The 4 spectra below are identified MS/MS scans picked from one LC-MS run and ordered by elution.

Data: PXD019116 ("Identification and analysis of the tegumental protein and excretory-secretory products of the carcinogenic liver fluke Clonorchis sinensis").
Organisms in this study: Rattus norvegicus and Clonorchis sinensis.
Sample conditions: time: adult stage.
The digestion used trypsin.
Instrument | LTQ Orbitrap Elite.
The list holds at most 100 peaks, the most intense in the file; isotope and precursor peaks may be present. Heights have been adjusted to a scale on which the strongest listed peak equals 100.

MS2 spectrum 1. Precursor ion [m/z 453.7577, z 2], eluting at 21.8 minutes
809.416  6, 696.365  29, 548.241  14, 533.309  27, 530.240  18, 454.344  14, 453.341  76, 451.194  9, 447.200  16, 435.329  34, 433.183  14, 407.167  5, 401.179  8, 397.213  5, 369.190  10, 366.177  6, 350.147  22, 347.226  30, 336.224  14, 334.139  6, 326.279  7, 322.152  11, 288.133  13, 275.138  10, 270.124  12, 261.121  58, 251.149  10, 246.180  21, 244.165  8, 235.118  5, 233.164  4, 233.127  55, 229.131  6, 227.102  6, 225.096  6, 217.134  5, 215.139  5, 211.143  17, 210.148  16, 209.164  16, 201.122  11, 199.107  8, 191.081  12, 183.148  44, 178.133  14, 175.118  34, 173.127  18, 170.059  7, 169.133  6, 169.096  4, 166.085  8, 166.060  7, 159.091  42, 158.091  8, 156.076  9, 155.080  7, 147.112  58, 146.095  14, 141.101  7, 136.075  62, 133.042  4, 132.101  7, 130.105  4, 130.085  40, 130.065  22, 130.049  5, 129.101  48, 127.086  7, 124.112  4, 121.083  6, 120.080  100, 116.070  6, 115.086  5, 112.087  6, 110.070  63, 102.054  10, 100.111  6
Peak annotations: 129.101 = y1-H2O | 130.085 = y1-NH3 | 136.075 = immonium Y | 147.112 = y1 | 159.091 = immonium W | 183.148 = a2 | 211.143 = b2 | 246.180 = y2 | 347.226 = y3 | 397.213 = y6++ | 433.183 = int. YWT-H2O | 447.200 = int. PYW | 451.194 = int. YWT | 533.309 = y4 | 696.365 = y5
Top candidate: LPYWTVK [0.99]
Modifications: none; Cleavages seen: 6 of 6

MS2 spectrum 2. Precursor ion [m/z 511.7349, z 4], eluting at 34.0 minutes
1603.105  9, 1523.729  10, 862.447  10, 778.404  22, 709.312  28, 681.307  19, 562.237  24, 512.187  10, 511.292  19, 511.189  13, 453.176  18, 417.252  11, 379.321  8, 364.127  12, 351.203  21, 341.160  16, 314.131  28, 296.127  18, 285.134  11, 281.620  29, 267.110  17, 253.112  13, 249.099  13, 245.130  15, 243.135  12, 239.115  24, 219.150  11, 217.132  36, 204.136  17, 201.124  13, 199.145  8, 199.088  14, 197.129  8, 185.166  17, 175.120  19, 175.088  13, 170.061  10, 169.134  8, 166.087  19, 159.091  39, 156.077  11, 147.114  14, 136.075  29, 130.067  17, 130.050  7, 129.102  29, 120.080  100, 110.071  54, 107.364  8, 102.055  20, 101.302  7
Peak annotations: 102.055 = immonium E | 110.071 = immonium H | 120.080 = immonium F | 129.102 = y1-H2O | 147.114 = y1 | 159.091 = immonium W | 204.136 = y2 | 239.115 = a2 | 243.135 = int. EI | 245.130 = int. FP | 249.099 = b2-H2O | 253.112 = b4++ | 267.110 = b2 | 281.620 = b5++ | 351.203 = y3 | 562.237 = b5 | 709.312 = b6
Top candidate: HETHGFPTDEIEWNFGK [0.90]
Modifications: none; Cleavages seen: 7 of 16

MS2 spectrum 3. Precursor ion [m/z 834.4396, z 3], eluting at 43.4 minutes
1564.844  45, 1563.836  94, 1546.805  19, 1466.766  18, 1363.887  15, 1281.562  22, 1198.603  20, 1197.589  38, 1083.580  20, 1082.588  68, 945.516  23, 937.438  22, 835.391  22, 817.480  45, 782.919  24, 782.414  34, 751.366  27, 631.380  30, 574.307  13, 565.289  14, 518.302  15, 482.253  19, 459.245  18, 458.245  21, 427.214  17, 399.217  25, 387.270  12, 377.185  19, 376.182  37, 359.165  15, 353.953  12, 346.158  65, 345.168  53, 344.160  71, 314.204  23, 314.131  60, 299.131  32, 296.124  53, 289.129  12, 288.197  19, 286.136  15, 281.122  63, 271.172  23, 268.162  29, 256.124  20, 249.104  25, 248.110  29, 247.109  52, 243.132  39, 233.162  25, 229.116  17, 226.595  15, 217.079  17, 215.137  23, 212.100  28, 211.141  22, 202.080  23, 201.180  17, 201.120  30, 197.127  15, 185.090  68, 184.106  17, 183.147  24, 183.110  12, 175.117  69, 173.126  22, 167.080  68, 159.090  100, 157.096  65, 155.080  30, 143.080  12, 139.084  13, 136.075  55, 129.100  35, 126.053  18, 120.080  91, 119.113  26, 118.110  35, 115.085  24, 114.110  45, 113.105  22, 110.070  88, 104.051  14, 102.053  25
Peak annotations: 102.053 = immonium E | 104.051 = immonium M | 110.070 = immonium H | 115.085 = a2 | 143.080 = b2 | 159.090 = immonium W | 175.117 = y1 | 256.124 = int. APS | 268.162 = int. PGL | 271.172 = y2-NH3 | 281.122 = int. PSN-H2O | 288.197 = y2 | 296.124 = int. PSE-H2O | 299.131 = int. PSN | 314.131 = int. PSE | 387.270 = y3 | 427.214 = int. PSEI | 482.253 = int. PGLVD | 518.302 = y4 | 631.380 = y5 | 782.414 = y13++ | 782.919 = y13++ M+1 | 817.480 = y6 | 945.516 = y7 | 1082.588 = y8 | 1197.589 = y9 | 1198.603 = y9 M+1 | 1466.766 = y12 | 1546.805 = y13-NH3 | 1563.836 = y13 | 1564.844 = y13 M+1
Top candidate: AAPSNPSEIAPGLVDHQWLMVLR [0.90]
Modifications: none; Cleavages seen: 12 of 22

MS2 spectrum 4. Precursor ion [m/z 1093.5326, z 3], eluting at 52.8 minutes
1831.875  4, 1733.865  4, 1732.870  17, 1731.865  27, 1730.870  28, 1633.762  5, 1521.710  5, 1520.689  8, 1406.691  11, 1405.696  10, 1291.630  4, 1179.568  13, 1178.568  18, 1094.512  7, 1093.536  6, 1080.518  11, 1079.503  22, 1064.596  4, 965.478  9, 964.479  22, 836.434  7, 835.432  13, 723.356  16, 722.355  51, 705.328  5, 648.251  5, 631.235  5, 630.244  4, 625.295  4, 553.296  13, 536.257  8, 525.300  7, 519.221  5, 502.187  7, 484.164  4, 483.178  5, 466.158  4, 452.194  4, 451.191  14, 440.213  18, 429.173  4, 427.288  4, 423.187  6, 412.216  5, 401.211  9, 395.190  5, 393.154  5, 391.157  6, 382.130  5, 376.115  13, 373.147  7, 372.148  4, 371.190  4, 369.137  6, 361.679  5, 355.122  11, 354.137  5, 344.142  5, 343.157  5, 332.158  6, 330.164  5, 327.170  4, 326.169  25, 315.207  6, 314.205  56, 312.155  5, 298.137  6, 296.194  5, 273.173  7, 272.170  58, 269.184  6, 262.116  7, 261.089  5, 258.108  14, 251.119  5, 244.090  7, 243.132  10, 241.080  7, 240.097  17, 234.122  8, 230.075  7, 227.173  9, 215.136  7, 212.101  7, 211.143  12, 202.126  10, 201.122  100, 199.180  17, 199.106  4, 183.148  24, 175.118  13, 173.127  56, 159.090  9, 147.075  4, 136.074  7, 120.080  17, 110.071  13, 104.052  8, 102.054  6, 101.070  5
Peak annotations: 101.070 = immonium Q | 102.054 = immonium E | 104.052 = immonium M | 110.071 = immonium H | 120.080 = immonium F | 173.127 = a2 | 175.118 = y1 | 183.148 = int. PL-CO | 199.180 = int. LL-CO | 201.122 = b2 | 202.126 = b2 M+1 | 211.143 = int. PL | 215.136 = int. IE-CO | 227.173 = int. LL | 230.075 = int. DN | 234.122 = int. NF-CO | 240.097 = int. EQ-H2O | 243.132 = int. IE | 244.090 = int. EN | 258.108 = int. EQ | 261.089 = int. ME | 262.116 = int. NF | 272.170 = y2 | 273.173 = y2 M+1 | 296.194 = b3-H2O | 312.155 = int. DVP | 314.205 = b3 | 315.207 = b3 M+1 | 326.169 = int. PLD | 327.170 = int. PLD M+1 | 343.157 = int. LDN | 344.142 = int. EDV | 354.137 = int. SHE | 361.679 = y6++ | 371.190 = int. IEQ | 372.148 = int. QEN | 373.147 = int. ENF-H2O | 376.115 = int. MED | 391.157 = int. ENF | 393.154 = int. NFM | 401.211 = y3 | 427.288 = b4 | 440.213 = int. PLDN | 451.191 = int. PSHE | 452.194 = int. PSHE M+1 | 553.296 = int. PLDNL | 625.295 = y5 | 705.328 = y6-NH3 | 722.355 = y6 | 723.356 = y6 M+1 | 835.432 = y7 | 836.434 = y7 M+1 | 964.479 = y8 | 965.478 = y8 M+1 | 1079.503 = y9 | 1178.568 = y10 | 1179.568 = y10 M+1 | 1405.696 = y12 | 1406.691 = y12 M+1 | 1730.870 = y15 | 1731.865 = y15 M+1 | 1732.870 = y15 M+2 | 1733.865 = y15 M+3
Top candidate: SLLIEQENFMEDVPLDNLVDELPSHEPR [0.99]
Modifications: none; Cleavages seen: 14 of 27